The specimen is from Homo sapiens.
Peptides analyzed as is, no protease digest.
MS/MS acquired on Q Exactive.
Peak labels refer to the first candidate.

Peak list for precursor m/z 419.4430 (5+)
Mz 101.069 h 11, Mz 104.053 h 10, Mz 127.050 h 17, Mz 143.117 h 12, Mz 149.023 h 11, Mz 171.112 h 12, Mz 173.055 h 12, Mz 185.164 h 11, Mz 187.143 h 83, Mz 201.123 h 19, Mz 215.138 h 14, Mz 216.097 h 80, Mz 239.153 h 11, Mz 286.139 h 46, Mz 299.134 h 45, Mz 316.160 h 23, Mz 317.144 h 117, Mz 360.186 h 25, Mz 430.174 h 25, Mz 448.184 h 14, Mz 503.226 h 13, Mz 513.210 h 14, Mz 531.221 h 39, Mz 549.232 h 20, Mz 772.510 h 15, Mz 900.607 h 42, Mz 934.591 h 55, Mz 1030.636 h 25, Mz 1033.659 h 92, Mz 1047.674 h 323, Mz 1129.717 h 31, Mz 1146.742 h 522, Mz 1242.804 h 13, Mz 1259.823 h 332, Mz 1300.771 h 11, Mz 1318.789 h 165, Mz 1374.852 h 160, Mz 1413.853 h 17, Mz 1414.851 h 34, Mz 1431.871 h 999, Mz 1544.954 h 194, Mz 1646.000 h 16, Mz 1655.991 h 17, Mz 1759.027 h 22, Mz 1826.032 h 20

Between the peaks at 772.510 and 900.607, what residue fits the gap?
The residue matching the gap of 128.097 is lysine (K), residue mass 128.095.

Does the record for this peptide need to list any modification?
Negative.

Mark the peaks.
* 1431.871 = y12
* 1146.742 = y9
* 1259.823 = y10
* 1047.674 = y8
* 1544.954 = y13
* 1374.852 = y11
* 317.144 = b3
* 187.143 = int TL-CO
* 216.097 = b2
* 286.139 = int LGD
* 299.134 = b3-H2O
* 900.607 = y7
* 531.221 = b5-H2O
* 1414.851 = y12-NH3
* 1129.717 = y9-NH3
* 430.174 = b4-H2O
* 1759.027 = y15-H2O
* 549.232 = b5
* 201.123 = int IS
* 1413.853 = y12-H2O
* 1646.000 = y14
* 772.510 = y6
* 448.184 = b4
* 215.138 = int TL
* 1242.804 = y10-NH3
* 143.117 = int LG-CO
* 171.112 = int LG
* 173.055 = int GD
* 104.053 = imm(M)

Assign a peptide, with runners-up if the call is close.
TNTMTLGDIVFKRISKRI
Chance of being right: 99%

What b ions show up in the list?
b2, b3, b4 and b5.

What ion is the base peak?
m/z 1431.871 is identified as y12, representing the last 12 residues (GDIVFKRISKRI), charge 1+.

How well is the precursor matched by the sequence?
The error is -1.9 ppm relative to the theoretical m/z of 419.4438.

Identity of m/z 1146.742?
m/z: 1146.742 | Ion: y9 | Description: the last 9 residues (VFKRISKRI), charge 1+